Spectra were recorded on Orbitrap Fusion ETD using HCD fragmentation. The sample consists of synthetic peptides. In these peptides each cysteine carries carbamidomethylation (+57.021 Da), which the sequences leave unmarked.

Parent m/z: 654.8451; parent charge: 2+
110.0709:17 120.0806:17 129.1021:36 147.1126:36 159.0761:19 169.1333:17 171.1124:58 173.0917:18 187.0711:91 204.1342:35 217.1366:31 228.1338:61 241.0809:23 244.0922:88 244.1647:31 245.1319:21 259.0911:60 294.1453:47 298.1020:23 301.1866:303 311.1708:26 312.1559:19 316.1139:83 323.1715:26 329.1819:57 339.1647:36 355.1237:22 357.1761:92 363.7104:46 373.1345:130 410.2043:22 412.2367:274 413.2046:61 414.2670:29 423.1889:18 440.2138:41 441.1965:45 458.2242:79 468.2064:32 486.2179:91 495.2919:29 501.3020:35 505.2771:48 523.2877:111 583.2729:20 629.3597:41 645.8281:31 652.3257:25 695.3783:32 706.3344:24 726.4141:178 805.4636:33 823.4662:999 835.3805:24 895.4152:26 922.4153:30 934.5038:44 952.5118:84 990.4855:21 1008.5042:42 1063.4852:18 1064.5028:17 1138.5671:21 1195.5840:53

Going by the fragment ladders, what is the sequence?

The 2+ precursor at m/z 654.8451 corresponds to a neutral mass of 1307.676 Da.

Here is the y series, read from the C-terminus and starting from water plus a proton (19.018):
y1 147.1126: +128.0948 = K
y2 204.1342: +57.0216 = G
y3 301.1866: +97.0524 = P
y4 414.2670: +113.0804 = L/I
y5 501.3020: +87.0350 = S
y ion 629.3597: +128.0577 = a gap that fits Q, or A + G (order open)
y ion 726.4141: +97.0544 = P
y ion 823.4662: +97.0521 = P
y ion 952.5118: +129.0456 = E
y ion 1138.5671: +186.0553 = a gap that fits A + D, or E + G (order open)
y ion 1195.5840: +57.0169 = G
Between the last y ion and the whole peptide (MH+): 113.10 = L/I

b-ion ladder, read starting at the N-terminus, from a single proton (1.007):
b2 171.1124: +170.1051 = a gap that fits A + V, or G + L/I (order open)
b3 228.1338: +57.0214 = G
b4 357.1761: +129.0423 = E
b5 486.2179: +129.0418 = E
b6 583.2729: +97.0550 = P
b ion 895.4152: +312.1423 = a gap, not read here
b ion 1008.5042: +113.0890 = L/I
From the last b ion to the whole peptide (MH+, less water): 282.17 = a gap, not read here

What the steps support is LGGEEPP<128.0577>SLPGK; they leave the rest open. Mass does not tell L from I, so L stands for either.

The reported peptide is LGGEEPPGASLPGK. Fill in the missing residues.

128.0577: GA, 128.059 by calculation
Calculated mass 1307.672 Da; observed 1307.676 Da.

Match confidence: 99%
Fragment matches: y1 at 147.1126, y2 at 204.1342, y3 at 301.1866, y4 at 414.2670, y5 at 501.3020, y7 at 629.3597, y8 at 726.4141, y8^2 at 363.7104, y9 at 823.4662, y9^2 at 412.2367, y10 at 952.5118, y12 at 1138.5671, y13 at 1195.5840, b2 at 171.1124, b3 at 228.1338, b4 at 357.1761, b5 at 486.2179, b6 at 583.2729, b10 at 895.4152, b11 at 1008.5042, y1-H2O at 129.1021, y10-H2O at 934.5038, b4-H2O at 339.1647, b5-H2O at 468.2064, b11-H2O at 990.4855, a4 at 329.1819, a5 at 458.2242, internal AS at 159.0761, internal GE at 187.0711, internal EE-H2O at 241.0809, internal GGE at 244.0922, internal EE at 259.0911, internal GEE-H2O at 298.1020, internal GEE at 316.1139, internal PPGA at 323.1715, internal GGEE at 373.1345, internal PPGAS at 410.2043, internal PPGASL at 523.2877